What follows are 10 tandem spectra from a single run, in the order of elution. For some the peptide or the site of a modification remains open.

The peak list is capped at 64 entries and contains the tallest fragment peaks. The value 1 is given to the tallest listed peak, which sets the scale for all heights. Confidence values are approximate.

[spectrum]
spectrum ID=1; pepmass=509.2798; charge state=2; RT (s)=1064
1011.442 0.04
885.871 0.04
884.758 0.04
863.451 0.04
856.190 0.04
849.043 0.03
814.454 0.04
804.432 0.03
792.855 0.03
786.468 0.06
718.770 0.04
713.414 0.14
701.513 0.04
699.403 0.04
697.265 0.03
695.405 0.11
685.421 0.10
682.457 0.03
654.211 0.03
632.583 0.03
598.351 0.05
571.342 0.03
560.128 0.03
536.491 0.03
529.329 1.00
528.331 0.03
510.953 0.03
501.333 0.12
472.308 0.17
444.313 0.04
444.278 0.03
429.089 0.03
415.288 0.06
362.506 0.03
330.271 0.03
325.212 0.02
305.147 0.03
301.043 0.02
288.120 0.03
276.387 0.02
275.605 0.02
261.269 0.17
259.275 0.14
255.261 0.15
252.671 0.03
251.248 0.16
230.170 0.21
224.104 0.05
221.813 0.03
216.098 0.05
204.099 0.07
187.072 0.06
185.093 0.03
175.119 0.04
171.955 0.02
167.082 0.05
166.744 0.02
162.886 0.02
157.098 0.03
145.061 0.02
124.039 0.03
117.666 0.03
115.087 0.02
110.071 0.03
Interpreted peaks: {"b4": 529.329, "intact tag": 230.170, "b3": 472.308, "b6": 713.414, "a4": 501.333, "b6-H2O": 695.405, "a6": 685.421, "y2": 204.099, "a7": 786.468, "b2": 415.288, "y2-NH3": 187.072, "int TN": 216.098, "int PS-H2O": 167.082, "a3": 444.313, "b7": 814.454, "a1": 330.271, "int PS": 185.093, "y3": 305.147, "y3-NH3": 288.120, "int PS-CO": 157.098}
Rank 1: K[+229.1629]GGGPSTNA [toss-up, 50%]
Measured neutral mass: 1016.545 Da

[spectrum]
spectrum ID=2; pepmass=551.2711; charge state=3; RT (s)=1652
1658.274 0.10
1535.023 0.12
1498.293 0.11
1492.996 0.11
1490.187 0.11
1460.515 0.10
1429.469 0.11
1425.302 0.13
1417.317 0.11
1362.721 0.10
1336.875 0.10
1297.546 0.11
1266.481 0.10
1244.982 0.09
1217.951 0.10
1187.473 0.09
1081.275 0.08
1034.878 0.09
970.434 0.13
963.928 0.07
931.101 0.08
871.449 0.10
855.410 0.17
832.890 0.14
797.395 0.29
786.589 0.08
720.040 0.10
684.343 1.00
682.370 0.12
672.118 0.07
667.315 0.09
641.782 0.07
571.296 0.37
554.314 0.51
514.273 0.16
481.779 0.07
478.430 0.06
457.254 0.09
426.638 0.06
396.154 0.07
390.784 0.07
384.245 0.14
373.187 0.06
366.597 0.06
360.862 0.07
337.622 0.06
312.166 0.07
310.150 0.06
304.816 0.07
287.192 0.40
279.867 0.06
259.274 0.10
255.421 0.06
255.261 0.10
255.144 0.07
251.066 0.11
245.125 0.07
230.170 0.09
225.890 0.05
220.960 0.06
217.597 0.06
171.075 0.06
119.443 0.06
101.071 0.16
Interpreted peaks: {"y7": 684.343, "b4": 554.314, "b1": 287.192, "y6": 571.296, "b6": 797.395, "y9": 855.410, "y5": 514.273, "imm Q": 101.071, "b2": 384.245, "y10": 970.434, "b5": 682.370, "y7-NH3": 667.315, "y4": 457.254, "intact tag": 230.170, "y3-NH3": 312.166, "y2-NH3": 255.144, "int P[+15.9949]G": 171.075}
Rank 1: [+229.1629]-GPP[+15.9949]GQDGNP[+15.9949]GGQGPR [likely, 75%]
Measured neutral mass: 1650.791 Da

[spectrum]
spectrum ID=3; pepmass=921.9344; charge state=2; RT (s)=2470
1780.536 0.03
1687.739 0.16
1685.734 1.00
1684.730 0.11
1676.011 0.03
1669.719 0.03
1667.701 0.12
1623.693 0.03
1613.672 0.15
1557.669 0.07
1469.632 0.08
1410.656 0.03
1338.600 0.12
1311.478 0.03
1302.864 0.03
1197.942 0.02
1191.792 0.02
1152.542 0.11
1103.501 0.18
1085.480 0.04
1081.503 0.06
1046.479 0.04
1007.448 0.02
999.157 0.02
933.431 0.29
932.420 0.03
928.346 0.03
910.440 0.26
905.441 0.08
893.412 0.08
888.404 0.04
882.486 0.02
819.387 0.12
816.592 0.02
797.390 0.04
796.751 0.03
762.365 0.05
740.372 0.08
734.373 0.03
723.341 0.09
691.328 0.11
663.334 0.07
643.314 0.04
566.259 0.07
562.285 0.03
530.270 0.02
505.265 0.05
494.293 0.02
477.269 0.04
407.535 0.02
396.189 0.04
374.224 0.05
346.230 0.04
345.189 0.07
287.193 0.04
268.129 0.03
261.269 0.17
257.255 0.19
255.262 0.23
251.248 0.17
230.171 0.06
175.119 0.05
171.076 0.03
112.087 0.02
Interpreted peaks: {"b8": 933.431, "y9": 910.440, "b10": 1103.501, "y14": 1338.600, "b7": 819.387, "y12": 1152.542, "b5": 691.328, "y7-NH3": 723.341, "y7": 740.372, "y9-NH3": 893.412, "a8": 905.441, "a5": 663.334, "int P[+15.9949]GPP[+15.9949]GQ": 566.259, "y3": 345.189, "y11": 1081.503, "intact tag": 230.171, "b6": 762.365, "y1": 175.119, "b2": 374.224, "b3": 505.265, "y8": 797.390, "int PP[+15.9949]GQ": 396.189, "b9": 1046.479, "b1": 287.193, "a2": 346.230, "b10-H2O": 1085.480, "a3": 477.269, "y6": 643.314, "b4": 562.285, "a6": 734.373, "int P[+15.9949]G": 171.076, "int P[+15.9949]GP": 268.129, "y10-NH3": 1007.448, "y5": 530.270, "imm R-NH3": 112.087}
Rank 1: [+229.1629]-GSMGEAGNP[+15.9949]GPP[+15.9949]GQP[+15.9949]GR [likely, 75%]
Measured neutral mass: 1841.854 Da

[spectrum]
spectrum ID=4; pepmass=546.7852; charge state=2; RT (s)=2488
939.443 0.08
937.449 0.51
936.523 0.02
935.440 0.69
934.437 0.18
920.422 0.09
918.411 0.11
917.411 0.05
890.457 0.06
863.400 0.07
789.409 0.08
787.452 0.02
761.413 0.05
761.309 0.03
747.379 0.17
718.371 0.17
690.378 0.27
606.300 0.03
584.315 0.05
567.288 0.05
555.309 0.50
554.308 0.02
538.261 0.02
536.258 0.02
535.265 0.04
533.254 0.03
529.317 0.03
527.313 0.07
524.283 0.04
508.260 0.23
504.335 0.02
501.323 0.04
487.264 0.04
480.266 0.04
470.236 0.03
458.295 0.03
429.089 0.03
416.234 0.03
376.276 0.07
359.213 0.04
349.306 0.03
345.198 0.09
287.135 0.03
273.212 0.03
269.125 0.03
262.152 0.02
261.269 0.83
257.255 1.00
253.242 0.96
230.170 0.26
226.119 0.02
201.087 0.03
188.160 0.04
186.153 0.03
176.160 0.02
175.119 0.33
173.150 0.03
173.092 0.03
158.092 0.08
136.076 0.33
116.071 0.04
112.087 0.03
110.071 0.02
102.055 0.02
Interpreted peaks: {"y1": 175.119, "imm Y": 136.076, "intact tag": 230.170, "b2": 508.260, "y6": 747.379, "b1": 345.198, "y1-NH3": 158.092, "y5": 584.315, "y5-NH3": 567.288, "y4": 487.264, "a2": 480.266, "imm R-NH3": 112.087, "y4-NH3": 470.236, "y2": 262.152}
Rank 1: [+229.1629]-DYPPQSR via the M+1 peak [very likely, 90%]
Calculated monoisotopic mass: 1090.5610 Da
Measured neutral mass: 1091.556 Da (M+1 peak)

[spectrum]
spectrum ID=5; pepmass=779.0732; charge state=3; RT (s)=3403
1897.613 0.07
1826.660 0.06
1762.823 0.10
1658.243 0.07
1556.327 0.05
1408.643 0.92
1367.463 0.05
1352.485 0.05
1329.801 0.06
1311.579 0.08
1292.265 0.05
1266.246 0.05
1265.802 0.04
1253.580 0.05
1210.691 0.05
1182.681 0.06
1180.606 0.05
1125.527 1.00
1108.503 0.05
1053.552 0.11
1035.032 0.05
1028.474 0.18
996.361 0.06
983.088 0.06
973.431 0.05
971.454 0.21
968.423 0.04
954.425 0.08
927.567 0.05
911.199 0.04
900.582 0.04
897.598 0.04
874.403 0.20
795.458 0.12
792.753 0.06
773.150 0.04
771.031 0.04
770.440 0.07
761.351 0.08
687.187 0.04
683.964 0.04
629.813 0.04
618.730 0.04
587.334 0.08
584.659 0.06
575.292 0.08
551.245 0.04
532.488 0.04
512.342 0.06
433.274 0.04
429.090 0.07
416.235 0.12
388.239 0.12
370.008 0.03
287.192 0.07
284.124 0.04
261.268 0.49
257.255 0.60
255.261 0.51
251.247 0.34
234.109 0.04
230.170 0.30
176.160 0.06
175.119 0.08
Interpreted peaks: {"y12": 1125.527, "y15": 1408.643, "intact tag": 230.170, "y10": 971.454, "y9": 874.403, "y11": 1028.474, "b2": 416.235, "int PGK[+229.1629]PGE": 795.458, "a2": 388.239, "y10-NH3": 954.425, "y14": 1311.579, "y8": 761.351, "y1": 175.119, "y6": 575.292, "b1": 287.192, "a8": 1182.681, "int PGK[+229.1629]": 512.342, "y12-NH3": 1108.503, "b5": 927.567, "b8": 1210.691, "int EPG": 284.124, "int PGPP[+15.9949]GE": 551.245}
Rank 1: [+229.1629]-GEPGK[+229.1629]PGEPGPP[+15.9949]GEAGNTGR [likely, 75%]
Measured neutral mass: 2334.198 Da

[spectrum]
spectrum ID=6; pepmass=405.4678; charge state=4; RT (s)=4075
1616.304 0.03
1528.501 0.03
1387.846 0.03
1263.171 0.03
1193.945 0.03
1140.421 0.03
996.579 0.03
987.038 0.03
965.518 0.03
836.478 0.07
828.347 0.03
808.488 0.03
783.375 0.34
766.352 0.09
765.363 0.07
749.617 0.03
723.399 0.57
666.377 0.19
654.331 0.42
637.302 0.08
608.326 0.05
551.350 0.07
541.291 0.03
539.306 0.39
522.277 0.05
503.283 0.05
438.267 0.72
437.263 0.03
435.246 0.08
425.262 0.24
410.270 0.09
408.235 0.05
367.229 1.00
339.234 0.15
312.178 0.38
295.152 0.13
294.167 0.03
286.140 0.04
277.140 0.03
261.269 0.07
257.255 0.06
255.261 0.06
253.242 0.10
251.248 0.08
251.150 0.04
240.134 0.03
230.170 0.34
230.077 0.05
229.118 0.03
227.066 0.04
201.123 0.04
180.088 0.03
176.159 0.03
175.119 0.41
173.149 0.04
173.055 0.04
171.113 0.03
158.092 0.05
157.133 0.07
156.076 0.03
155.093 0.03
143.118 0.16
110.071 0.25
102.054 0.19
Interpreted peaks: {"b1": 367.229, "b2": 438.267, "b5": 723.399, "y5": 654.331, "y1": 175.119, "y4": 539.306, "y2": 312.178, "y6": 783.375, "intact tag": 230.170, "imm H": 110.071, "y3": 425.262, "imm E": 102.054, "b4": 666.377, "int GL-CO": 143.118, "a1": 339.234, "y2-NH3": 295.152, "a2": 410.270, "y6-NH3": 766.352, "y5-NH3": 637.302, "b3": 551.350, "b6": 836.478, "y6-H2O": 765.363, "int N[+0.9840]N": 230.077, "y1-NH3": 158.092, "y3-NH3": 408.235, "y4-NH3": 522.277, "int LDG": 286.140, "int LD-CO": 201.123, "int DG": 173.055, "int LH": 251.150, "int LD": 229.118, "int GL": 171.113, "a6": 808.488, "b7": 965.518, "y2-H2O": 294.167}
Rank 1: [+229.1629]-HALDGLEN[+0.9840]NLHR [near certain, 98%]
Calculated monoisotopic mass: 1617.8426 Da
Measured neutral mass: 1617.842 Da

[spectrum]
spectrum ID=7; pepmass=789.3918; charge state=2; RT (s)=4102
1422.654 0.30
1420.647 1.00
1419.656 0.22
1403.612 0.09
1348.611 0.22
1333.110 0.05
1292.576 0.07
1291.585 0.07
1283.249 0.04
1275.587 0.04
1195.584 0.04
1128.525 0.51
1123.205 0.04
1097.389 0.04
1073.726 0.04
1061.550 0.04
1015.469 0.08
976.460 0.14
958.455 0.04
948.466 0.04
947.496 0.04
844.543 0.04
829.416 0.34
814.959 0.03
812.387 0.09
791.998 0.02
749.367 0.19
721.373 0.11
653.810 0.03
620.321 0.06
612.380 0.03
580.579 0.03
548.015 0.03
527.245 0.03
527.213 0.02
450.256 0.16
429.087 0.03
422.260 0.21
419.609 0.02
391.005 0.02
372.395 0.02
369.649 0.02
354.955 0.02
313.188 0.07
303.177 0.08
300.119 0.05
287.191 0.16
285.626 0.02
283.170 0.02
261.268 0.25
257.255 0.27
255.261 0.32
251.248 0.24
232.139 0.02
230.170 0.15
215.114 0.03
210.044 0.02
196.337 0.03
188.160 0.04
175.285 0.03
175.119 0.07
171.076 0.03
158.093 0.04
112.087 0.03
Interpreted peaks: {"y12": 1128.525, "y9": 829.416, "a2": 422.260, "b5": 749.367, "b2": 450.256, "b1": 287.191, "intact tag": 230.170, "b8": 976.460, "a5": 721.373, "y9-NH3": 812.387, "y11": 1015.469, "y3": 303.177, "y1": 175.119, "y13": 1291.585, "b4": 620.321, "int P[+15.9949]GE": 300.119, "a8": 948.466, "b11": 1275.587, "y10": 958.455, "y1-NH3": 158.093, "imm R-NH3": 112.087, "y2-NH3": 215.114, "int P[+15.9949]GGLGE": 527.245, "y2": 232.139}
Rank 1: [+229.1629]-GYP[+15.9949]GEP[+15.9949]GGLGEAGR [likely, 75%]
Measured neutral mass: 1576.769 Da

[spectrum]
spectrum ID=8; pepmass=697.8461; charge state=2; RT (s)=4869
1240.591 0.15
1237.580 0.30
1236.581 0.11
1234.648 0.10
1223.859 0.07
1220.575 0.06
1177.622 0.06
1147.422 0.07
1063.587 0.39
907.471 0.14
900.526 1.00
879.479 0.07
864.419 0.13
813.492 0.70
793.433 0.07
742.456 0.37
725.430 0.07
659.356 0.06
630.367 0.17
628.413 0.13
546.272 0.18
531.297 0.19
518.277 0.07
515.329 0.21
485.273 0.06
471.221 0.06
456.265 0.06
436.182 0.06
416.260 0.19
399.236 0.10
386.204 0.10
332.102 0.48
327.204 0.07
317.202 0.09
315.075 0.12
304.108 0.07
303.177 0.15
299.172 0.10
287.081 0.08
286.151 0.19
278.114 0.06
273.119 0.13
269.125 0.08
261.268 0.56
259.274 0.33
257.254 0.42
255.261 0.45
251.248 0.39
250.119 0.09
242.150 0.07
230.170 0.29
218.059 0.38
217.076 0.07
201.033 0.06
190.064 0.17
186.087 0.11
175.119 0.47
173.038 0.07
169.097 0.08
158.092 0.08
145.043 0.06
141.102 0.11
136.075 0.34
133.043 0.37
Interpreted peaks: {"y8": 900.526, "y7": 813.492, "b3": 332.102, "y1": 175.119, "y9": 1063.587, "b2": 218.059, "y6": 742.456, "a1": 133.043, "imm Y": 136.075, "y4": 515.329, "y3": 416.260, "y2-NH3": 286.151, "a2": 190.064, "y2": 303.177, "int SAN": 273.119, "y5": 628.413, "b3-NH3": 315.075, "int AN": 186.087, "y11": 1234.648, "int SANL": 386.204, "int ANL": 299.172, "y3-NH3": 399.236, "int NY-CO": 250.119, "y1-NH3": 158.092, "int IQ": 242.150, "y6-NH3": 725.430, "int NLV": 327.204, "a3": 304.108, "int NYSA": 436.182, "b11": 1220.575, "y10": 1177.622, "int NY": 278.114}
Rank 1: C[+57.0215]GNYSANLVIQR [near certain, 99%]
Calculated monoisotopic mass: 1393.6772 Da
Measured neutral mass: 1393.678 Da

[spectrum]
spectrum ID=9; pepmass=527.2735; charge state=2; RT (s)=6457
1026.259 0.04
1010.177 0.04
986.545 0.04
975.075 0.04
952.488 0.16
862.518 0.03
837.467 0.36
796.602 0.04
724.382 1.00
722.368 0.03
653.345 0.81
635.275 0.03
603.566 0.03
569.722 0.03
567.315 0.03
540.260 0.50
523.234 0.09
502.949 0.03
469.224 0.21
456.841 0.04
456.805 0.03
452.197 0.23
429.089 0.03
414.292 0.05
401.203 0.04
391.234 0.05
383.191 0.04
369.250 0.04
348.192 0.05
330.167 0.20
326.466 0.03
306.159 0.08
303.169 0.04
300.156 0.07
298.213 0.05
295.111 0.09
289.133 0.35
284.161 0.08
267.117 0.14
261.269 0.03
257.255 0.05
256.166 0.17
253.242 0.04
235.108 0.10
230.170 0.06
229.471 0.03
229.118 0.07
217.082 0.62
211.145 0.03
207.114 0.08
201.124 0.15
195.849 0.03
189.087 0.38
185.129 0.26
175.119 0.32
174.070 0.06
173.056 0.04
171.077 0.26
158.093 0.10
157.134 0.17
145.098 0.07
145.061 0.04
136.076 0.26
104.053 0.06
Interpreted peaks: {"y6": 724.382, "y5": 653.345, "b2": 217.082, "y4": 540.260, "a2": 189.087, "y7": 837.467, "y2-NH3": 289.133, "y1": 175.119, "int LA": 185.129, "imm Y": 136.076, "y3-NH3": 452.197, "y3": 469.224, "b3": 330.167, "int ALA": 256.166, "int LA-CO": 157.134, "y8": 952.488, "int DL-CO": 201.124, "int YM-CO": 267.117, "y1-NH3": 158.093, "int AY": 235.108, "y4-NH3": 523.234, "int YM": 295.111, "int AY-CO": 207.114, "y2": 306.159, "int DLA": 300.156, "int DL": 229.118, "imm M": 104.053, "int LAL": 298.213, "int LAY": 348.192, "b4": 401.203, "b4-H2O": 383.191, "int LALA": 369.250, "b6-H2O": 567.315}
Rank 1: TDLALAYMR [near certain, 99%]
Calculated monoisotopic mass: 1052.5325 Da
Measured neutral mass: 1052.532 Da

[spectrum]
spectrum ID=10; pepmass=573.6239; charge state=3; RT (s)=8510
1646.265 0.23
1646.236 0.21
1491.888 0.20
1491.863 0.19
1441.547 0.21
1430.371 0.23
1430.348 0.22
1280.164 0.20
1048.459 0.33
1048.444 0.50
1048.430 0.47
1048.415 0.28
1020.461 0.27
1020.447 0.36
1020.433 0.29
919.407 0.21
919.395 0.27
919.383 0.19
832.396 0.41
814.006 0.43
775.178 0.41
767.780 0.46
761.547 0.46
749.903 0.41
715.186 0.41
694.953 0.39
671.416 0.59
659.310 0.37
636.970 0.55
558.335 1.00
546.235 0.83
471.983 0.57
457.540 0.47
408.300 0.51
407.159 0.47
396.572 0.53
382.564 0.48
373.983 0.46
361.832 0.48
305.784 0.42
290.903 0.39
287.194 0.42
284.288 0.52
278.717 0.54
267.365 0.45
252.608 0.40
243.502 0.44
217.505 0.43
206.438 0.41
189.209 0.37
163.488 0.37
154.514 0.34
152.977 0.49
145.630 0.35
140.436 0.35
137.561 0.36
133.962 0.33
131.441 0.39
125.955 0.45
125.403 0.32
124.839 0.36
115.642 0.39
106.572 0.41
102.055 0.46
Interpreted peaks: {"y5": 558.335, "b4": 546.235, "y6": 671.416, "b8": 1048.444, "imm E": 102.055, "b5": 659.310, "a8": 1020.447, "b7": 919.407}
Rank 1: MREELMEELAALQR [likely, 75%]
Measured neutral mass: 1717.850 Da

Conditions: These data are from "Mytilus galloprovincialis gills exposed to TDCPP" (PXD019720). Organism of origin: Mytilus galloprovincialis. The peptides come from proteins digested with trypsin. The mass spectrometer used for acquisition was LTQ Orbitrap Elite.